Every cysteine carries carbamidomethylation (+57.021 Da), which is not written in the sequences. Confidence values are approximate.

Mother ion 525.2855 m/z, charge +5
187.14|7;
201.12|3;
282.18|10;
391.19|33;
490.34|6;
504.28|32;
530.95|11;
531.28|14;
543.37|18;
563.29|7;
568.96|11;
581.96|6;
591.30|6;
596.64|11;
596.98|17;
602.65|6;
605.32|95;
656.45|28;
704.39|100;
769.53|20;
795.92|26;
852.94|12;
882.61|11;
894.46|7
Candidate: KTVVDGIAHIHASFNNTIVTITDR (90%)
Modified residues: none | Monoisotopic mass: 2621.3925 Da | Precursor mass error: -0.5 ppm | Bond coverage: 7 of 23 | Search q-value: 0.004 | Protein match: Small ribosomal subunit protein uS11 (rpsK, P59374) | Measured neutral mass: 2621.391 Da | Order not shown by the fragments: K1-N15, T22-R24
Interpreted peaks: 201.12 int TV, 391.19 y_3, 504.28 y_4, 530.95 b_15(3+), 531.28 b_15(3+) M+1, 568.96 b_16(3+), 602.65 b_17(3+), 605.32 y_5, 704.39 y_6, 795.92 b_15(2+), 852.94 b_16(2+), 894.46 b_17-18(2+)
Likely interfering peptide: APLLIVVVAR, charge 2, m/z 525.86; its peaks: 282.18 b_3, 656.45 y_6, 769.53 y_7, 882.61 y_8

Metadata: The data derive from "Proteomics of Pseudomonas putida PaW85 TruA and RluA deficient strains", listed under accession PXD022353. In terms of species, the sample is from Pseudomonas putida KT2440. Sample conditions: strain: PaW85 (KT2440 isogenic); material: whole cells; genotype: truA deletion; medium: M9 glucose + casamino acids; time: mid-log phase. Proteins were digested with trypsin. Data acquired on LTQ Orbitrap XL.